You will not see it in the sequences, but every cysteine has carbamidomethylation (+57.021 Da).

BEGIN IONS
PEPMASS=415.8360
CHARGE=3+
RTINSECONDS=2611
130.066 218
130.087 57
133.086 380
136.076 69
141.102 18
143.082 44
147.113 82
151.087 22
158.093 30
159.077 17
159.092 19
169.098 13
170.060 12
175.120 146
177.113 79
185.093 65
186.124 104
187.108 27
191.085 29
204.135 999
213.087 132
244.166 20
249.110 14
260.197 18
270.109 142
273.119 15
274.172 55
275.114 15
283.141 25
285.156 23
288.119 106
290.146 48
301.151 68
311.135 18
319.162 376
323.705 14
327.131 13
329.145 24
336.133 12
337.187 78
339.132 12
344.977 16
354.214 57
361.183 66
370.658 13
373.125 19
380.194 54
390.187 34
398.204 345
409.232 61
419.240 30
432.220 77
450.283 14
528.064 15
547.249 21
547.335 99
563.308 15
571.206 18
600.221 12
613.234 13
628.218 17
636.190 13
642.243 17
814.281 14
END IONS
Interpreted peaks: 158.093 y1-NH3, 159.092 imm W, 175.120 y1, 191.085 a2, 273.119 y2-NH3, 290.146 y2, 361.183 y3, 432.220 y4, 571.206 y5, 642.243 y6, 814.281 b7
Proposed sequence: SMQWAADAADR + an aluminium ion in place of three protons (+23.958 Da) (site open)
Conf.: tentative
Neutral mass: 1244.486 Da

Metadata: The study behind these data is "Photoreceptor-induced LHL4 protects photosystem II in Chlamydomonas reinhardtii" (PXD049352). The biological source of the sample is Chlamydomonas reinhardtii. Digestion of the proteins employed trypsin. Note that the instrument was Orbitrap Exploris 480.